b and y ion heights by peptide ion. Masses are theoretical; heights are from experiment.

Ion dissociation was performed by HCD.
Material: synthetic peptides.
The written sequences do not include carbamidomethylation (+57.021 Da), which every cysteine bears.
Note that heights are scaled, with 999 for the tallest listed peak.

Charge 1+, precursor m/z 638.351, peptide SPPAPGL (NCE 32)
185.092 | 340 b2
282.145 | 480 b3
286.176 | 999 y3
353.182 | 909 b4
357.213 | 40 y4
450.235 | 50 b5
454.266 | 120 y5
507.256 | 20 b6
551.319 | 350 y6

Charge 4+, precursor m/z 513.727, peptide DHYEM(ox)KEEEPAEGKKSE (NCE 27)
253.093 | 799 b2
274.656 | 799 y5(2+)
423.222 | 599 y8(2+)
503.236 | 599 y13(3+)
545.199 | 400 b4
548.304 | 400 y5
552.264 | 400 y10(2+)
600.605 | 999 y15(3+)
604.232 | 999 b9(2+)
616.786 | 400 y11(2+)
677.346 | 400 y6
688.277 | 200 b11(2+)

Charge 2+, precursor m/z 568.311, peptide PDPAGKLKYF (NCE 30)
166.086 | 100 y1
213.087 | 420 b2
310.140 | 20 b3
329.150 | 100 y2
381.177 | 20 b4
413.745 | 20 y7(2+)
457.245 | 40 y3
462.271 | 999 y8(2+)
485.771 | 60 b9(2+)
519.785 | 100 y9(2+)
566.293 | 10 b6
570.329 | 30 y4
679.377 | 20 b7
698.424 | 20 y5
755.445 | 80 y6
807.472 | 30 b8
826.482 | 60 y7
923.535 | 310 y8
1038.562 | 40 y9

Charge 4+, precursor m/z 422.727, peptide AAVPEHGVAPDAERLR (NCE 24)
143.081 | 80 b2
242.150 | 30 b3
322.696 | 70 y5(2+)
407.555 | 170 y11(3+)
428.735 | 10 y7(2+)
450.569 | 20 y12(3+)
464.254 | 30 y8(2+)
482.920 | 999 y13(3+)
513.788 | 20 y9(2+)
515.943 | 490 y14(3+)
539.622 | 60 y15(3+)
542.299 | 120 y10(2+)
610.828 | 90 y11(2+)
675.350 | 40 y12(2+)
723.876 | 60 y13(2+)

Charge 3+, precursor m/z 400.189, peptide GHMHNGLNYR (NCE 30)
175.119 | 380 y1
195.088 | 529 b2
232.097 | 110 b4(2+)
289.119 | 340 b5(2+)
317.629 | 380 b6(2+)
326.128 | 240 b3
338.182 | 320 y2
437.220 | 140 y7(2+)
452.225 | 999 y3
463.187 | 390 b4
502.740 | 80 y8(2+)
565.309 | 250 y4
577.230 | 60 b5
622.331 | 490 y5
634.251 | 110 b6
736.374 | 350 y6
747.336 | 50 b7
873.433 | 60 y7

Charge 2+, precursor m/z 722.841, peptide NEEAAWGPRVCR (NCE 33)
175.119 | 651 y1
244.093 | 709 b2
335.150 | 105 y2
372.700 | 128 y6(2+)
373.135 | 511 b3
434.218 | 151 y3
444.173 | 441 b4
465.740 | 186 y7(2+)
501.259 | 163 y8(2+)
515.210 | 256 b5
536.777 | 999 y9(2+)
601.298 | 859 y10(2+)
665.820 | 116 y11(2+)
687.372 | 93 y5
701.289 | 58 b6
744.393 | 163 y6
758.310 | 46 b7
930.473 | 70 y7
1001.510 | 46 y8
1011.464 | 70 b9
1072.547 | 58 y9
1110.533 | 58 b10
1201.589 | 35 y10
1270.563 | 163 b11

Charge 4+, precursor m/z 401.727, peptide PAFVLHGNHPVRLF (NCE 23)
169.097 | 70 b2
316.166 | 70 b3
316.200 | 999 y5(2+)
325.172 | 93 b9(3+)
333.192 | 35 b6(2+)
359.530 | 105 y9(3+)
384.729 | 23 y6(2+)
397.224 | 70 y10(3+)
415.234 | 128 b4
418.724 | 46 b8(2+)
430.247 | 81 y11(3+)
435.271 | 46 y3
470.262 | 209 y8(2+)
479.270 | 244 y12(3+)
480.274 | 12 b13(3+)
487.254 | 209 b9(2+)
502.949 | 453 y13(3+)
528.318 | 35 b5
534.340 | 93 y4
538.791 | 302 y9(2+)
595.333 | 174 y10(2+)
631.393 | 221 y5
644.867 | 139 y11(2+)
718.401 | 23 y12(2+)
768.452 | 12 y6
836.441 | 46 b8

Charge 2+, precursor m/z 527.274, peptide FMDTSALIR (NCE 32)
175.119 | 70 y1
279.116 | 80 b2
288.203 | 30 y2
394.143 | 50 b3
401.287 | 40 y3
472.324 | 80 y4
559.356 | 160 y5
660.404 | 310 y6
775.431 | 999 y7
906.471 | 200 y8

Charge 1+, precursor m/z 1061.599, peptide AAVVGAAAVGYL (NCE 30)
143.081 | 20 b2
242.150 | 330 b3
295.165 | 50 y2
341.218 | 140 b4
352.187 | 40 y3
398.240 | 250 b5
451.255 | 70 y4
469.277 | 719 b6
522.292 | 90 y5
540.314 | 999 b7
593.329 | 150 y6
611.351 | 959 b8
710.420 | 120 b9
767.441 | 90 b10
930.504 | 20 b11

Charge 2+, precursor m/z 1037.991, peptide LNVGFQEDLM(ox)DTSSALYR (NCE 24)
175.119 | 260 y1
228.134 | 589 b2
327.203 | 140 b3
338.182 | 270 y2
384.224 | 170 b4
451.266 | 290 y3
522.303 | 190 y4
531.293 | 150 b5
609.336 | 140 y5
659.351 | 210 b6
696.367 | 210 y6
772.849 | 130 y13(2+)
788.394 | 210 b7
797.415 | 290 y7
846.383 | 240 y14(2+)
874.893 | 330 y15(2+)
903.421 | 100 b8
912.442 | 450 y8
924.428 | 999 y16(2+)
981.449 | 130 y17(2+)
1059.478 | 509 y9
1172.562 | 330 y10
1278.567 | 90 b11
1287.589 | 799 y11
1416.631 | 809 y12
1544.690 | 609 y13
1691.758 | 280 y14
1737.800 | 70 b16
1748.780 | 509 y15

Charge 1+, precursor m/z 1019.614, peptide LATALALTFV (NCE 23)
265.155 | 30 y2
286.176 | 40 b3
357.213 | 140 b4
366.202 | 20 y3
470.297 | 320 b5
479.286 | 40 y4
541.334 | 999 b6
550.324 | 90 y5
654.419 | 809 b7
663.408 | 60 y6
734.445 | 20 y7
755.466 | 719 b8
835.492 | 30 y8
902.535 | 330 b9